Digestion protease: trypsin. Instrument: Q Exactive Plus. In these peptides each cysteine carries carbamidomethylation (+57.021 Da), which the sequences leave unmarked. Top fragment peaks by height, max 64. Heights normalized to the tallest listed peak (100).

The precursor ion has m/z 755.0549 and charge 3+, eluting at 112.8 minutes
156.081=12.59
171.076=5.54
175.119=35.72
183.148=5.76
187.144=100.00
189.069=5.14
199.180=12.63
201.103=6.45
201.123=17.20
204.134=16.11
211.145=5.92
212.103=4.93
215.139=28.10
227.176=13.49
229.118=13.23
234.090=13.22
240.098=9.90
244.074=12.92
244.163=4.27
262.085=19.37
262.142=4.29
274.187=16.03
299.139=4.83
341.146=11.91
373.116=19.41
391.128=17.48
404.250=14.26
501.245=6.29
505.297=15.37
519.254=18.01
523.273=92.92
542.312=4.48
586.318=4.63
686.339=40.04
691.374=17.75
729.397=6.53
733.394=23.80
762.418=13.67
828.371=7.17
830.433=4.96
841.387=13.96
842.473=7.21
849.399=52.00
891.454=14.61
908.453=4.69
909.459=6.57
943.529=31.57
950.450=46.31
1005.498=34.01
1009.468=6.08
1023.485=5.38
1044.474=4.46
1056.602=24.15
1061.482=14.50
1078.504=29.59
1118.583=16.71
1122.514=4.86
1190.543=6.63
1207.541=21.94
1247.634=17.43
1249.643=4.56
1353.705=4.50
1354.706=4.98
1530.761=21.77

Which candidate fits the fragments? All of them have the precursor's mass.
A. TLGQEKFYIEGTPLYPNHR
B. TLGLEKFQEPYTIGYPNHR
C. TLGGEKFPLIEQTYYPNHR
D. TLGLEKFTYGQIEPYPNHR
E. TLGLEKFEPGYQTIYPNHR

C fits best.

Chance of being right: 99%
Peaks accounted for:
- 187.144: a2+
- 523.273: y4+
- 849.399: y6+
- 950.450: y7+
- 686.339: y5+
- 175.119: y1+
- 943.529: b9+
- 1078.504: y8+
- 215.139: b2+
- 1056.602: b10+
- 733.394: b7+
- 1207.541: y9+
- 1530.761: y12+
- 1061.482: y8-NH3+
- 227.176: internal LI
- 199.180: internal LI-CO
- 1190.543: y9-NH3+
- 211.145: internal PL
- 183.148: internal PL-CO
- 830.433: b8+
- 212.103: internal PN
- 586.318: b6+
- 262.142: y4++
- 244.163: a3+